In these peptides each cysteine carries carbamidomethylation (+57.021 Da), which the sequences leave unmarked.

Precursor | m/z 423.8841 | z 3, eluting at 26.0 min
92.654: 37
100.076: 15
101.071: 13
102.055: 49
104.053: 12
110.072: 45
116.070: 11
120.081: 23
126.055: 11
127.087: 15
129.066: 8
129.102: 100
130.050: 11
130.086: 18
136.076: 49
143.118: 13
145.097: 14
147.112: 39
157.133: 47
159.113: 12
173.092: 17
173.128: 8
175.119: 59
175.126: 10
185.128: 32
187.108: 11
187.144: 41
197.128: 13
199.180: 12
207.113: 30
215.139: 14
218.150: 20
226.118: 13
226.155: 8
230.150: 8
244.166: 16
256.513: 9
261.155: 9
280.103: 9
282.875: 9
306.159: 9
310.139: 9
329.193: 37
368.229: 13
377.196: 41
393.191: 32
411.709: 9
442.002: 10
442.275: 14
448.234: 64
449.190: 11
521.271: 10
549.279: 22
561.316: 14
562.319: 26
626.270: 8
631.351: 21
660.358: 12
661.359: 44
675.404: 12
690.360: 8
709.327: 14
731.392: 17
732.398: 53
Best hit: KNHAEELAAMR
Certainty: confident
Runners-up: nothing close
PTMs: none | Calculated mass: 1268.6296 Da | Precursor error: +0.7 ppm | Explained intensity: 24% | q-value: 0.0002 | Organism: Sparus aurata | Observed mass: 1268.630 Da | Residues whose order the peaks leave open: K1-E5
Peak identities:
ion	m/z
E immonium	102.055
M immonium	104.053
H immonium	110.072
y1	175.119
b2-NH3	226.118
y2	306.159
y3	377.196
b7++	411.709
y4	448.234
y5	561.316
y6	690.360
b6	709.327

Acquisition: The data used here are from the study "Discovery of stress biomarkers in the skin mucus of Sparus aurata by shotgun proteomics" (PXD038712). Sample origin: Sparus aurata. The sample: material: skin mucus; treatment: hypoxia. The proteins underwent trypsin digestion. The instrument in this experiment was Q Exactive.